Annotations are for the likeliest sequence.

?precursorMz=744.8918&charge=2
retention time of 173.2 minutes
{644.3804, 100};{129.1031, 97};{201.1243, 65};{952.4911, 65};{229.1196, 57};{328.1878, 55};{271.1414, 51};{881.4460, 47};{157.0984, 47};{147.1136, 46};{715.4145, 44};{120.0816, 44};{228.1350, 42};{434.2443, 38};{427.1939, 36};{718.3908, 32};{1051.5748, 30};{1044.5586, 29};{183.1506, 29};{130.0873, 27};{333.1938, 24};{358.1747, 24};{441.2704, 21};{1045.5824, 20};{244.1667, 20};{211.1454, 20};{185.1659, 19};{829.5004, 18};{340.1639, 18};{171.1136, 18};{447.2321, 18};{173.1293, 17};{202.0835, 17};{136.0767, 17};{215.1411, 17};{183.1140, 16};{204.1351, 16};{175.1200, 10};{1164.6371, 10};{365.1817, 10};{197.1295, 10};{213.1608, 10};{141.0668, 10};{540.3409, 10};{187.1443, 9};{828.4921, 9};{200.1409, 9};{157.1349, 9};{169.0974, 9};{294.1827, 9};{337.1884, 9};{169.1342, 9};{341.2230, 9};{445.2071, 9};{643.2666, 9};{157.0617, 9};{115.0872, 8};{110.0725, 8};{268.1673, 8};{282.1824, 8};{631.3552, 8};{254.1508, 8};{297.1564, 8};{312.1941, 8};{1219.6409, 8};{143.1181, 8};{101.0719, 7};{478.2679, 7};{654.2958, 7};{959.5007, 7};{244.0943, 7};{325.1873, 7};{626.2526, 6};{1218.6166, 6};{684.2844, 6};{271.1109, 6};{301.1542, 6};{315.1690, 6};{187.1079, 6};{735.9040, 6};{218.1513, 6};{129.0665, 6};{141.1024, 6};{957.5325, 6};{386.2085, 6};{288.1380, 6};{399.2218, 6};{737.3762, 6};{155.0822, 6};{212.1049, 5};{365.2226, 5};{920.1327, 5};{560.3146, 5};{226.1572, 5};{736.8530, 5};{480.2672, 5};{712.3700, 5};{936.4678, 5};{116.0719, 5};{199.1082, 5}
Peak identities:
129.1031,a1
130.0873,y1-NH3
147.1136,y1
157.0984,b1
271.1414,b2
282.1824,LAP internal
294.1827,PIT-H2O internal
312.1941,PIT internal
333.1938,y2
340.1639,b3-H2O
358.1747,b3
427.1939,b4-H2O
434.2443,y3
445.2071,b4
643.2666,b6-H2O
644.3804,y5
715.4145,y6
828.4921,y7
957.5325,y8
1044.5586,y9
Peptide: [Carbamyl]-LNSSSELAPITWK
Conf.: almost certain, 99%
Next best: none found
PTMs: carbamylation on the N-terminus | Theoretical neutral mass: 1487.7620 Da | Matched intensity: 36% | Protein's organism: Homo sapiens | Observed mass: 1487.769 Da | Order taken from the database: P9-I10

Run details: Species: Homo sapiens. Recorded for this sample: method: Q Exactive, LC-MS/MS. The digestion used trypsin. Fragmentation was carried out by HCD.